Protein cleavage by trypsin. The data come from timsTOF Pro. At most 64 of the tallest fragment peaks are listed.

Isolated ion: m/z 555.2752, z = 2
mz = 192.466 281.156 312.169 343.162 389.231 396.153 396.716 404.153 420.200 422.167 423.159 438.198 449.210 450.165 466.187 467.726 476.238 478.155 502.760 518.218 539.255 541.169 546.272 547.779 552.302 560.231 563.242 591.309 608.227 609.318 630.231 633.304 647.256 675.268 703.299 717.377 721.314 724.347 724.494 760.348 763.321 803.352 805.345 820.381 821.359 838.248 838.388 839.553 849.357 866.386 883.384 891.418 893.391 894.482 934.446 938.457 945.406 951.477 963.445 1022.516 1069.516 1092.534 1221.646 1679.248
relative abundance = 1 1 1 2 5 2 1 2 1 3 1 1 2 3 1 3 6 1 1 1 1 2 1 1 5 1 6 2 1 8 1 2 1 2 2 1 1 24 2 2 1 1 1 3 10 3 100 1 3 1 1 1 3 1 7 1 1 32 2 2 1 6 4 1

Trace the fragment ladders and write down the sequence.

Precursor m/z 555.2752, charge 2+, neutral mass 1108.536 Da.

Series: y; read from: C-terminus; start: water plus a proton (19.018):
y? 552.302: +533.284 = a stretch of undetermined residues
y? 609.318: +57.016 = G
y? 724.347: +115.029 = D
y? 838.388: +114.041 = N
y? 951.477: +113.089 = L/I
y? 1022.516: +71.039 = A
Gap from the last y ion to MH+: 87.03 = S

b ladder as read from the N-terminus, with a proton (1.007) as the base:
b? 721.314: +720.307 = a stretch of undetermined residues
b? 963.445: +242.131 = perhaps E + L/I, or K + N (order unknown)
End of the b ladder to MH+ - H2O: 128.09 = K

From b 721.314, y 552.302 and the neutral mass: 163.07 = Y

These singly charged ions give only part of the sequence: SALNDGY[242.131]K. Each L may be isoleucine.

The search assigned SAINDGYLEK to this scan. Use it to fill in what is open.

LE accounts for the 242.131 gap (calc. 242.127).
Total: 1108.540 Da calculated, 1108.536 Da from the precursor.

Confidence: very strong
Assigned peaks: 552.30 y4 | 609.32 y5 | 724.35 y6 | 838.39 y7 | 951.48 y8 | 476.24 y8++ | 1022.52 y9 | 721.31 b7 | 963.45 b9 | 591.31 y5-H2O | 820.38 y7-H2O | 821.36 y7-NH3 | 934.45 y8-NH3 | 467.73 y8-NH3++ | 502.76 y9-H2O++ | 703.30 b7-H2O | 546.27 parent-H2O++ | 343.16 internal IND